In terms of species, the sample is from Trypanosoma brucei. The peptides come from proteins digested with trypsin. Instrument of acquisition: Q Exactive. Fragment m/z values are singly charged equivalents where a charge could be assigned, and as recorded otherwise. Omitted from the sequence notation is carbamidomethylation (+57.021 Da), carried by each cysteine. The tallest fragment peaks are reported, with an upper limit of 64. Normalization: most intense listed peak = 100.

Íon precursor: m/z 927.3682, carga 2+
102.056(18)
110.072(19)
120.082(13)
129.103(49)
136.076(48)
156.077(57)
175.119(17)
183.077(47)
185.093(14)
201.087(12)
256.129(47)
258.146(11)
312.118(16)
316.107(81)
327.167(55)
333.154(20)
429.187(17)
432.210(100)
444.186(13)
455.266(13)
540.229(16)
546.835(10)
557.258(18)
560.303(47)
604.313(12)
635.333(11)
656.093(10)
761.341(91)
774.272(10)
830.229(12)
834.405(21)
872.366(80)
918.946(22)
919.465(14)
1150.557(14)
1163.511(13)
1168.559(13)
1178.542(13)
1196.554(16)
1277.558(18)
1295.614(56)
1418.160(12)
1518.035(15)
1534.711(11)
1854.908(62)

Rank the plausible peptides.
EAESCDCLQGFQICH, 0.99

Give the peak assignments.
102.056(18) a1
110.072(19) immonium H
120.082(13) immonium F
129.103(49) ?
136.076(48) ?
156.077(57) y1
175.119(17) ?
183.077(47) b2-H2O
185.093(14) ?
201.087(12) b2
256.129(47) ?
258.146(11) ?
312.118(16) b3-H2O
316.107(81) y2
327.167(55) ?
333.154(20) int. QGF
429.187(17) y3
432.210(100) ?
444.186(13) ?
455.266(13) ?
540.229(16) y4-NH3
546.835(10) ?
557.258(18) y4
560.303(47) ?
604.313(12) ?
635.333(11) ?
656.093(10) ?
761.341(91) y6
774.272(10) ?
830.229(12) ?
834.405(21) ?
872.366(80) y7-NH3
918.946(22) ?
919.465(14) ?
1150.557(14) ?
1163.511(13) ?
1168.559(13) ?
1178.542(13) ?
1196.554(16) ?
1277.558(18) y10
1295.614(56) ?
1418.160(12) ?
1518.035(15) ?
1534.711(11) ?
1854.908(62) ?

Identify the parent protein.
Tubulin beta chain (TB927.1.2330, Q4GYY6), residues 123 to 137.

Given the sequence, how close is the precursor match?
Calculation gives m/z 927.3662, hence an error of +2.2 ppm.